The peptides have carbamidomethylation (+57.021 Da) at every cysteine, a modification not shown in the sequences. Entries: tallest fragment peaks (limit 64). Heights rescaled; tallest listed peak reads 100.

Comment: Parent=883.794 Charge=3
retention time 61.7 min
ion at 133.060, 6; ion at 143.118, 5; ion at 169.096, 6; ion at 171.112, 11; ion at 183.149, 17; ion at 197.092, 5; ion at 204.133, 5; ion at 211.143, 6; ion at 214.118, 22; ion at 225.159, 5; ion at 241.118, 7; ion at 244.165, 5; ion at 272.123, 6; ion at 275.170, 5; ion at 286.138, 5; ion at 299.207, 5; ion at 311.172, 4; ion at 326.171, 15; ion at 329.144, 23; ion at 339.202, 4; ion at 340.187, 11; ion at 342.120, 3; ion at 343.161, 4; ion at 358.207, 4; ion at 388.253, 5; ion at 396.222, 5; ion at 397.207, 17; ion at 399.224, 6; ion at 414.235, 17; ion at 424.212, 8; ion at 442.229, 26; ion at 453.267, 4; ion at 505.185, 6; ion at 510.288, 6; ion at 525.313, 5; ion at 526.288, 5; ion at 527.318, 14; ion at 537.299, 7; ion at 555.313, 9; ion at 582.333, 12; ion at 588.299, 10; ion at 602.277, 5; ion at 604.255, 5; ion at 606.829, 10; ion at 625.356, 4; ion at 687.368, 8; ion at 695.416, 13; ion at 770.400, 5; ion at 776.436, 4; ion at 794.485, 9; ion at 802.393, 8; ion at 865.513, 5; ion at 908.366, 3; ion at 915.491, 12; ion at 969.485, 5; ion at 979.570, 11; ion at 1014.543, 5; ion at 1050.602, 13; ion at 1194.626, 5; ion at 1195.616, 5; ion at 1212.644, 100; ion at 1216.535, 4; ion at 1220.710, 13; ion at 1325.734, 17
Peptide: VNPIDFENSEGNLGLANAVLGHLAGK
Assignment confidence: almost certain
Mods: none
Matched intensity: 23%
Measured neutral mass: 2648.360 Da
Stretches of unproven order: V1-N2, I4-L13, G14-L15, N17-A18, G25-K26
Peak identities:
204.133	y2
275.170	y3
388.253	y4
525.313	y5
582.333	y6
695.416	y7
794.485	y8
979.570	y10
1050.602	y11
1220.710	y13
214.118	b2
311.172	b3
197.092	b2-17
326.171	int(PID)
602.277	int(PIDFE)

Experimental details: The digestion used trypsin. The instrument in this experiment was Q Exactive; ions were fragmented by HCD.